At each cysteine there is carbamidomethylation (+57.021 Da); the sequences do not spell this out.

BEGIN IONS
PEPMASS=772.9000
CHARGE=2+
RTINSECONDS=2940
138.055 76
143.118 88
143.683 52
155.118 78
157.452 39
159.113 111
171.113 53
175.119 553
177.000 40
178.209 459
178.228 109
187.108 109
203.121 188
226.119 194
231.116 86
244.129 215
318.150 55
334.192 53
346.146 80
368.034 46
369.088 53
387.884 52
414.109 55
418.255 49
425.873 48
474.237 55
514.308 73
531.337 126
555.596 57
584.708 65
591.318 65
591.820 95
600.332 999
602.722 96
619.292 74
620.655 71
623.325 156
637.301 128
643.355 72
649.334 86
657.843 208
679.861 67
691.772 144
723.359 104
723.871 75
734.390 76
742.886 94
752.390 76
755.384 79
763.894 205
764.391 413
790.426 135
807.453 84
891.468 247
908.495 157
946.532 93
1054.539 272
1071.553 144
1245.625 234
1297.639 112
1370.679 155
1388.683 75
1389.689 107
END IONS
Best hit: VMDKYTFELSRR
Match confidence: 99%
Competing matches: none found
Mods: none
Chemical formula: C68H109N19O20S
Monoisotopic mass: 1543.7817 Da
Share of listed intensity explained: 61%
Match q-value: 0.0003
Source protein: Vitamin D-binding protein (GC, F6WR51)
Species: Macaca mulatta
Measured neutral mass: 1543.785 Da
Fragment annotation: 175.119 [y1]; 203.121 [a2]; 231.116 [b2]; 244.129 [internal DK]; 318.150 [a3]; 346.146 [b3]; 418.255 [y3]; 474.237 [b4]; 514.308 [y4-NH3]; 531.337 [y4]; 591.318 [y9-H2O++]; 591.820 [y9-NH3++]; 600.332 [y9++]; 619.292 [b5-H2O]; 637.301 [b5]; 643.355 [y5-NH3]; 649.334 [y10-NH3++]; 657.843 [y10++]; 723.359 [y11++]; 763.894 [precursor-H2O++]; 764.391 [precursor-NH3++]; 790.426 [y6-NH3]; 807.453 [y6]; 891.468 [y7-NH3]; 908.495 [y7]; 1054.539 [y8-NH3]; 1071.553 [y8]; 1297.639 [y10-NH3]; 1370.679 [b11]

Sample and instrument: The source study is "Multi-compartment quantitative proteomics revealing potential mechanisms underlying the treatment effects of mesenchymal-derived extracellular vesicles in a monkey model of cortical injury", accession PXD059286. Species: Macaca mulatta. Sample conditions: material: depleted plasma; health: cortical injury of primary motor cortex; time: 14 days after injury (before second infusion). Enzymatic digestion was performed using trypsin. Tandem mass spectra were obtained on Orbitrap Fusion Lumos by means of HCD fragmentation.